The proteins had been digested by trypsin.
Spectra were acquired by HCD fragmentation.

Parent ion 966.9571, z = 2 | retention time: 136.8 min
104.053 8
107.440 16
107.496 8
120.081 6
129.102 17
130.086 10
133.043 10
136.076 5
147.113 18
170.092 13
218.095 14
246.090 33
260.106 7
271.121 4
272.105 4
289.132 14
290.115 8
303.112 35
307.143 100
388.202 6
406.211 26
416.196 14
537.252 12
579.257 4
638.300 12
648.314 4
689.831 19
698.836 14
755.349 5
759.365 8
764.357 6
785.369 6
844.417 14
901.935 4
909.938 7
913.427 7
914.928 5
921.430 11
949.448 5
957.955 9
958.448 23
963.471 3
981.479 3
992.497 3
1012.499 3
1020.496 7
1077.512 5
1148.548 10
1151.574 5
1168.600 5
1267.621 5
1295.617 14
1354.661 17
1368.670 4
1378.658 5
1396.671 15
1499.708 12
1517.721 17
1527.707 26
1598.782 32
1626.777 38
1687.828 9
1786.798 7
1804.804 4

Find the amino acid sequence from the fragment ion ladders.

Precursor at m/z 966.9571 and 2+, hence neutral mass 1931.900 Da.

The y series is read from the C-terminus and starts from water plus a proton (19.018):
y1 147.113: +128.095 = K
y2 307.143: +160.030 = C(+57.02)
y3 406.211: +99.068 = V
y4 537.252: +131.041 = M
y5 638.300: +101.048 = T
y6 785.369: +147.069 = F
y? 913.427: +128.058 = a mass that would fit Q, or A + G
y? 1012.499: +99.072 = V
y? 1168.600: +156.101 = R
y? 1354.661: +186.061 = a mass that would fit W, or A + D, or E + G
y? 1517.721: +163.060 = Y
y? 1687.828: +170.107 = a mass that would fit A + V, or G + L/I
Last y ion to whole peptide (MH+): 245.08 = a mass that would fit M + N

The b series goes from the N-terminus, and its starting value is a proton (1.007):
b2 246.090: +245.083 = a mass that would fit M + N
b3 303.112: +57.022 = G
b4 416.196: +113.084 = L/I
b5 579.257: +163.061 = Y
b? 921.430: +342.173 = a mass that would fit R + W
b? 1020.496: +99.066 = V
b? 1077.512: +57.016 = G
b? 1148.548: +71.036 = A
b? 1295.617: +147.069 = F
b? 1396.671: +101.054 = T
b? 1527.707: +131.036 = M
b? 1626.777: +99.070 = V
b? 1786.798: +160.021 = C(+57.02)
Delta mass, final b ion to full peptide (MH+ minus water): 128.10 = K

Reading, N- to C-terminus: [245.083 Da]GLY[186.061 Da]RVGAFTMVC[Carbamidomethyl]K (unresolved stretches are given as masses). L = Leu or Ile.

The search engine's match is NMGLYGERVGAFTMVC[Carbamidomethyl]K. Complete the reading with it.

The gap of 245.083 is NM, calculated 245.083.
The gap of 186.061 is GE, calculated 186.064.
The peptide's calculated mass is 1931.906 Da.

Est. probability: 99%
Ion assignments: {"104.053": "imm M", "120.081": "imm F", "129.102": "y1-H2O", "130.086": "y1-NH3", "133.043": "imm C(cam)", "136.076": "imm Y", "147.113": "y1", "218.095": "a2", "246.090": "b2", "260.106": "int. VC[Carbamidomethyl]", "289.132": "y2-H2O", "290.115": "y2-NH3", "303.112": "b3", "307.143": "y2", "388.202": "y3-H2O", "406.211": "y3", "416.196": "b4", "537.252": "y4", "579.257": "b5", "638.300": "y5", "648.314": "b12 2+", "689.831": "b13-H2O 2+", "698.836": "b13 2+", "755.349": "b14-H2O 2+", "759.365": "y13 2+", "764.357": "b14 2+", "785.369": "y6", "844.417": "y15 2+", "909.938": "y16 2+", "913.427": "y8", "921.430": "b8", "957.955": "precursor-H2O 2+", "958.448": "precursor-NH3 2+", "992.497": "a9", "1012.499": "y9", "1020.496": "b9", "1077.512": "b10", "1148.548": "b11", "1151.574": "y10-NH3", "1168.600": "y10", "1267.621": "a12", "1295.617": "b12", "1354.661": "y12", "1368.670": "a13", "1378.658": "b13-H2O", "1396.671": "b13", "1499.708": "y13-H2O", "1517.721": "y13", "1527.707": "b14", "1598.782": "a15", "1626.777": "b15", "1687.828": "y15", "1786.798": "b16"}